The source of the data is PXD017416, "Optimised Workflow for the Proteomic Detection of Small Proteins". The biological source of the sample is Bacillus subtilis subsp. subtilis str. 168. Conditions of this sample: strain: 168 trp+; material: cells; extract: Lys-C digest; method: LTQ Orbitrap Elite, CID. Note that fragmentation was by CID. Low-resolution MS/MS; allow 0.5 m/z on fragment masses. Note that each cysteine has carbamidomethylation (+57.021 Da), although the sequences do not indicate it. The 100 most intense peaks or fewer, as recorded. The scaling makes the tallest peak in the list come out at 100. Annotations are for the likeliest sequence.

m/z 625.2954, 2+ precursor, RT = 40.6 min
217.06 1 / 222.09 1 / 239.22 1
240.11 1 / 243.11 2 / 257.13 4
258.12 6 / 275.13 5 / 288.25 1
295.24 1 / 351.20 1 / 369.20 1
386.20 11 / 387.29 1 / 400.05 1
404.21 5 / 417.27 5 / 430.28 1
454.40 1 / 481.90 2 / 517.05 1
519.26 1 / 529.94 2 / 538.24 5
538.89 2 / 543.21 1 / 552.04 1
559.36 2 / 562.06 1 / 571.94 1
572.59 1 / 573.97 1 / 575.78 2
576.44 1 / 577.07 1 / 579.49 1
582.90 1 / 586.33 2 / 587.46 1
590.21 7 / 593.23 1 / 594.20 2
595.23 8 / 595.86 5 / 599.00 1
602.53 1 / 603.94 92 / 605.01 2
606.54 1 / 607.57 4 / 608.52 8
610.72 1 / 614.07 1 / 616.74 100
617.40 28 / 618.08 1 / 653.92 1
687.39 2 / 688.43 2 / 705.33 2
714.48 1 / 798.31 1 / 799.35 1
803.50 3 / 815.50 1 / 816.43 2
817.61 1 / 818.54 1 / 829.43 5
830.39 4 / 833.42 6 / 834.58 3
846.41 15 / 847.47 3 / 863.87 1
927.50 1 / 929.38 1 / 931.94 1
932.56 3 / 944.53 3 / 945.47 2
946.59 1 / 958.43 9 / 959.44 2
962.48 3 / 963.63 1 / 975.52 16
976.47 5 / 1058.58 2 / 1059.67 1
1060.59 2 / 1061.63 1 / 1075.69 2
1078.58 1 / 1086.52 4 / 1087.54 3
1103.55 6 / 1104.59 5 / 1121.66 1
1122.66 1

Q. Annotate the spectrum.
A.
275.13,y2
404.21,y3
833.42,y7
962.48,y8
846.41,b7
975.52,b8
1103.55,b9
257.13,y2-H2O
258.12,y2-NH3
386.20,y3-H2O
816.43,y7-NH3
944.53,y8-H2O
829.43,b7-NH3
958.43,b8-NH3
1086.52,b9-NH3
616.74,precursor-H2O++
387.29,y3-H2O 13C
817.61,y7-NH3 13C
834.58,y7 13C
847.47,b7 13C
959.44,b8-NH3 13C
963.63,y8 13C
976.47,b8 13C
1087.54,b9-NH3 13C
1104.59,b9 13C

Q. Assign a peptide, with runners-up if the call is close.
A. [Carbamyl]-MLEGRTDEQK
How sure: very likely

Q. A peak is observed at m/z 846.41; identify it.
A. The signal at m/z 846.41 corresponds to b7, namely the first 7 residues (MLEGRTD), charge 1+.

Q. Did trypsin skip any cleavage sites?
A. 1 found, after R5.

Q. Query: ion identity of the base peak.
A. m/z 616.74: precursor-H2O++, the whole peptide after loss of water.

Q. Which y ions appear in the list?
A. y2, y3, y7 and y8.